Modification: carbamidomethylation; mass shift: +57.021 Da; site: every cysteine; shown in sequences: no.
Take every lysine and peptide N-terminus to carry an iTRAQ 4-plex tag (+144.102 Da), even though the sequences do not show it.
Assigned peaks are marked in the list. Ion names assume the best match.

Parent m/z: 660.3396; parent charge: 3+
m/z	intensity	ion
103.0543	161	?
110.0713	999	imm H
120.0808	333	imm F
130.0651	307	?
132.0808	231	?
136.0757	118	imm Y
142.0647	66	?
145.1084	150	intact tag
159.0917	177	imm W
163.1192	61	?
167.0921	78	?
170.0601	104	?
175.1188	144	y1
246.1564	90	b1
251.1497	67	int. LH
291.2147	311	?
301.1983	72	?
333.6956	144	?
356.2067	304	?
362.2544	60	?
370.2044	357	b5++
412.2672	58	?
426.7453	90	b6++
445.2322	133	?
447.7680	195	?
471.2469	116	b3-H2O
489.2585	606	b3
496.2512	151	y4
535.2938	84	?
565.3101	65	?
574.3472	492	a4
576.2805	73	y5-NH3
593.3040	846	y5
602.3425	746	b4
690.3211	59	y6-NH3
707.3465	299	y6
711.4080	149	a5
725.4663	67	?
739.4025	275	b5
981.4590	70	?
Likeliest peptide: TWGLHLFSWNPSYAR, secure, 99%
Chemical formula: C92[13C]3H131N24[15N]O22; Cleavages seen: 9 of 14; From protein: Lactadherin (MFGE8, Q08431); Position in protein: 254-268; Stretches of unproven order: W2-G3, F7-W9, S12-A14

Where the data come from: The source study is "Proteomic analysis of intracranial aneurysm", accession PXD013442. This sample is of Homo sapiens origin. Recorded for this sample: material: brain vessel tissue; groups in itraq mix: control and three intracranial aneurysm subgroups (pooled). Cleaved with trypsin. Mass spectrometer: LTQ Orbitrap. Fragmentation method: HCD.